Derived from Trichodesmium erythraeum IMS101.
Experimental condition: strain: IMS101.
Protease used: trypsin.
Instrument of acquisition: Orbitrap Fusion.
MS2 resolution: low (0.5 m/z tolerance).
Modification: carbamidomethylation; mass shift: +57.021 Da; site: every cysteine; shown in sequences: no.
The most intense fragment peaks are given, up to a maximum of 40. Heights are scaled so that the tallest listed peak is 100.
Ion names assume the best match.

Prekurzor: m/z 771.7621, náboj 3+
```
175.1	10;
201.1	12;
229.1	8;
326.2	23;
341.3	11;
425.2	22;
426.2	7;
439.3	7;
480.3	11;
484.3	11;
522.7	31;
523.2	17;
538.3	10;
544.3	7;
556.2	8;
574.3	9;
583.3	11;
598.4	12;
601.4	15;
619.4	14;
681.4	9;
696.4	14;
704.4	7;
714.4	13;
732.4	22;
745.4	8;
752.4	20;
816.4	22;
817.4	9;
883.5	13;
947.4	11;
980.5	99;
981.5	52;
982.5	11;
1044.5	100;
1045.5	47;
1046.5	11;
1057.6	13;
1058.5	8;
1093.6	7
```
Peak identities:
ion	m/z
y1+ +R	175.1
y4+ +PVI	484.3
y5+ +N	598.4
y6+ +M(+15.99)	745.4
y7+ +A	816.4
y8+ +M	947.4
y9+ +P	1044.5
y9++	522.7
b6+	619.4
b7+ +L	732.4
b10+ +PVE	1057.6
b4-H2O+	341.3
b6-H2O+	601.4
b7-H2O+	714.4
a7+	704.4
y7+ M+1	817.4
y9+ M+1	1045.5
b10+ M+1	1058.5
Top candidate: LGSTFLLPVEVIPMAM(+15.99)NPVIR (almost certain, 98%)
PTMs: oxidation on M16; Theoretical neutral mass: 2312.2636 Da; Mass error: +0.4 ppm; Matched intensity: 48%; Species: Trichodesmium erythraeum